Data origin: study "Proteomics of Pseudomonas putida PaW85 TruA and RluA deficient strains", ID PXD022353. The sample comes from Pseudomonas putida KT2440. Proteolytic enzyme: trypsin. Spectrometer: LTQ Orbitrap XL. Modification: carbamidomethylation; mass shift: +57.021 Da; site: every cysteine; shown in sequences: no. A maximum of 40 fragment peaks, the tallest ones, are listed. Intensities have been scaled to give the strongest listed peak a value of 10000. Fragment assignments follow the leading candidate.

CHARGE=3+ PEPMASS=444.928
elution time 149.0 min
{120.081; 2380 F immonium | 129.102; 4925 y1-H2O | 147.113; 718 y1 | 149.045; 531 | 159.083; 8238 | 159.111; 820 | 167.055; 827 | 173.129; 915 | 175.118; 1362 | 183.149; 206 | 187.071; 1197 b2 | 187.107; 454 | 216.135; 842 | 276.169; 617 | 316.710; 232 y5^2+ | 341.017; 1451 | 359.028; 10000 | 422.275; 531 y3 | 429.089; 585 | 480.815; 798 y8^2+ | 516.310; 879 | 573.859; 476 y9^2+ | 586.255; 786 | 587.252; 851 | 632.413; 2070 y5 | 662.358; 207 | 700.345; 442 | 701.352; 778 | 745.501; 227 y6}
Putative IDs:
- DAWSKLPIFKK (prob. 99%)
Modified residues: none; Elemental formula: C65H101N15O15; Monoisotopic mass: 1331.7602 Da; Intensity explained: 31%; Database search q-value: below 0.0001; Species: Pseudomonas putida; Measured neutral mass: 1331.762 Da; Order taken from the database: D1-A2, S4-K5, P7-I8, F9-K10